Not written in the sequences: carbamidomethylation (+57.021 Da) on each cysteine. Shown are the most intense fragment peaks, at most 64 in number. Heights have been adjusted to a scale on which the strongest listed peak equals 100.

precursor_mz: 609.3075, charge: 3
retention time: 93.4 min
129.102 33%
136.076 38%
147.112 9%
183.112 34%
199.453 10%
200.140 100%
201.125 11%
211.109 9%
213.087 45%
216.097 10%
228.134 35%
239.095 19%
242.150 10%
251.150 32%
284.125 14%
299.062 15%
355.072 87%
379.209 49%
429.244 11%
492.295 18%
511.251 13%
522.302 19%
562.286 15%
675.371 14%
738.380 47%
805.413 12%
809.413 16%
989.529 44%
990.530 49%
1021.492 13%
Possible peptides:
- IHQLPTDPDASEISFR (0.90)
Calculated monoisotopic mass: 1824.9006 Da | Species: Caenorhabditis elegans | Neutral mass: 1824.901 Da | Stretches of unproven order: I1-H2, P5-D7, P8-D9, S11-E12, I13-R16
Annotation: {"251.150": "b2", "284.125": "int(PDA)", "379.209": "b3", "492.295": "b4", "511.251": "y9++", "522.302": "y4", "738.380": "y6", "805.413": "b7", "809.413": "y7", "1021.492": "y9"}

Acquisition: The sample originates from Caenorhabditis elegans. Proteins were digested with trypsin. The fragmentation method was HCD, and the measurements were made on Q Exactive HF.